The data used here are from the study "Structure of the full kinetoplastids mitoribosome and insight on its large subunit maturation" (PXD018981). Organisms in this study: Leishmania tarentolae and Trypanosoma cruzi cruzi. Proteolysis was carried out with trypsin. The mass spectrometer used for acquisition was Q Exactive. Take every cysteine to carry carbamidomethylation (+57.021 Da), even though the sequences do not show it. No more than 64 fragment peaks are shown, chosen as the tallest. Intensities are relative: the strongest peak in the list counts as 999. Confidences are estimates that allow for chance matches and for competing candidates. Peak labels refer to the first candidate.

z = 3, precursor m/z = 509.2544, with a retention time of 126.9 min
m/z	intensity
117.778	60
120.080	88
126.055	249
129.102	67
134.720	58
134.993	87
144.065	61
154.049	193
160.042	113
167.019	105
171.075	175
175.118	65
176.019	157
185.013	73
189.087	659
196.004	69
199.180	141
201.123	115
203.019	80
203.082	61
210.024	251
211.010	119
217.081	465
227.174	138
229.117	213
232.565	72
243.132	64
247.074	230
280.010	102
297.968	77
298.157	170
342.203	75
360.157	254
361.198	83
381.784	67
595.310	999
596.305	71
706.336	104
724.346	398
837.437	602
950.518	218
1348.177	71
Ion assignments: y1 at 175.12; a2 at 189.09; int LL-28 at 199.18; int DL-28 at 201.12; b2 at 217.08; int LL at 227.17; int DL at 229.12; int LE at 243.13; int MD at 247.07; y4^2+ at 298.16; int DLL at 342.20; int MDL at 360.16; y2 at 361.20; y4 at 595.31; y5-18 at 706.34; y5 at 724.35; y6 at 837.44; y7 at 950.52
Proposed peptide: SEMDLLLEPHWR (prob. 99%)
Chemical formula: C68H104N18O20S
Calculated mass: 1524.7395 Da
Precursor error: +1.2 ppm
Intensity explained: 66%
Cleavages seen: 7 of 11
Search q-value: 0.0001
Measured neutral mass: 1524.741 Da
Order not shown by the fragments: S1-E2, M3-L5, P9-H10